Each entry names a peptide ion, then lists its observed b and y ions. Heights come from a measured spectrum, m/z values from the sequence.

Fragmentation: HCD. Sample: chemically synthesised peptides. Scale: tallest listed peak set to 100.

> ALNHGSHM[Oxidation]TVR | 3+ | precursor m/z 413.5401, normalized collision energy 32
	175.119 (100) y1
	185.128 (55) b2
	274.187 (50) y2
	330.168 (26) y5^2+
	359.175 (24) b7^2+
	373.684 (8) y6^2+
	375.235 (98) y3
	402.195 (37) y7^2+
	432.693 (10) b8^2+
	470.725 (90) y8^2+
	522.270 (52) y4
	527.746 (35) y9^2+
	580.284 (16) b6
	584.288 (10) y10^2+
	659.329 (21) y5
	717.343 (8) b7
	746.361 (19) y6
	803.383 (60) y7

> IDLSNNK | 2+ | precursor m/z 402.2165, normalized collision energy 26
	147.113 (9) y1
	229.118 (100) b2
	261.156 (15) y2
	288.161 (2) y5^2+
	342.202 (3) b3
	375.199 (9) y3
	462.231 (32) y4
	575.315 (68) y5
	690.342 (87) y6

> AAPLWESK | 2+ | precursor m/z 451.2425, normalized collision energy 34
	143.081 (29) b2
	147.113 (25) y1
	234.145 (82) y2
	240.134 (3) b3
	363.187 (24) y3
	380.205 (78) y6^2+
	549.267 (100) y4
	662.351 (71) y5
	759.404 (36) y6

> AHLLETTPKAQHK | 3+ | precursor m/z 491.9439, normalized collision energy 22
	147.113 (7) y1
	209.103 (43) b2
	322.187 (16) b3
	354.711 (12) y6^2+
	405.235 (2) y7^2+
	435.271 (3) b4
	455.759 (16) y8^2+
	483.267 (3) y4
	520.280 (7) y9^2+
	564.314 (10) b5
	576.822 (31) y10^2+
	611.362 (2) y5
	633.364 (100) y11^2+
	664.359 (12) b12^2+
	665.362 (4) b6
	708.415 (8) y6
	766.409 (3) b7

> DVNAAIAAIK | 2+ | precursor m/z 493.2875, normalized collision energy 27
	147.113 (8) y1
	215.103 (40) b2
	260.197 (5) y2
	329.146 (19) b3
	331.234 (6) y3
	386.240 (6) y8^2+
	400.183 (10) b4
	402.271 (12) y4
	471.220 (4) b5
	515.355 (20) y5
	586.392 (43) y6
	657.429 (33) y7
	771.472 (100) y8

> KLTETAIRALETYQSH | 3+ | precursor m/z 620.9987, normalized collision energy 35
	156.077 (100) y1
	242.186 (12) b2
	243.109 (57) y2
	343.234 (2) b3
	371.167 (7) y3
	457.277 (1) b8^2+
	472.277 (1) b4
	534.231 (5) y4
	549.338 (2) b10^2+
	609.317 (6) y10^2+
	613.859 (4) b11^2+
	635.278 (6) y5
	644.361 (1) b6
	644.836 (3) y11^2+
	664.383 (7) b12^2+
	695.360 (10) y12^2+
	745.914 (3) b13^2+
	759.881 (8) y13^2+
	764.321 (3) y6
	809.944 (3) b14^2+
	810.405 (37) y14^2+
	853.460 (1) b15^2+
	866.947 (17) y15^2+
	877.405 (2) y7
	948.442 (2) y8
	1104.543 (1) y9
	1217.627 (1) y10
	1226.710 (1) b11
	1490.821 (2) b13

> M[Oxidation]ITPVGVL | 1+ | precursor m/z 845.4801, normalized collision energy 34
	132.102 (4) y1
	261.127 (60) b2
	288.192 (4) y3
	362.174 (56) b3
	459.227 (5) b4
	484.313 (100) y5
	558.296 (10) b5
	585.361 (24) y6
	615.317 (8) b6
	714.385 (13) b7

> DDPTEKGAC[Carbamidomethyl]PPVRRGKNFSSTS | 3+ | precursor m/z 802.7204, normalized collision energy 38
	106.050 (1) y1
	207.098 (3) y2
	231.061 (6) b2
	328.114 (6) b3
	429.162 (3) b4
	686.299 (9) b6
	716.886 (11) y13^2+
	770.368 (3) y7
	796.902 (7) y14^2+
	827.389 (2) y8
	832.420 (10) y15^2+
	860.931 (100) y16^2+
	924.979 (67) y17^2+
	989.500 (50) y18^2+
	1040.024 (33) y19^2+
	1088.550 (15) y20^2+

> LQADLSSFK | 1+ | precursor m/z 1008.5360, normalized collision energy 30
	147.113 (11) y1
	242.150 (55) b2
	294.181 (24) y2
	313.187 (13) b3
	381.213 (45) y3
	428.214 (51) b4
	468.245 (100) y4
	541.298 (20) b5
	581.329 (73) y5
	628.330 (11) b6
	696.356 (31) y6
	715.362 (9) b7
	767.393 (37) y7

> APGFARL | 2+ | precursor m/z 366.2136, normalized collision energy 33
	132.102 (5) y1
	169.097 (4) b2
	288.203 (2) y2
	330.695 (31) y6^2+
	359.240 (8) y3
	506.309 (17) y4
	563.330 (100) y5
	660.383 (13) y6

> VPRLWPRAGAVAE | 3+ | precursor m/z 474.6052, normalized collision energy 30
	148.060 (44) y1
	197.128 (8) b2
	219.098 (18) y2
	353.230 (1) b3
	453.277 (2) b7^2+
	517.306 (2) b9^2+
	552.825 (35) b10^2+
	602.359 (69) b11^2+
	613.344 (100) y11^2+
	637.878 (51) b12^2+
	661.870 (68) y12^2+
	673.363 (2) y7

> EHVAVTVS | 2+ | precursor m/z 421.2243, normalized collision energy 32
	106.050 (72) y1
	205.118 (16) y2
	267.109 (79) b2
	366.177 (100) b3
	437.214 (71) b4
	536.283 (52) b5
	637.330 (43) b6
	736.399 (2) b7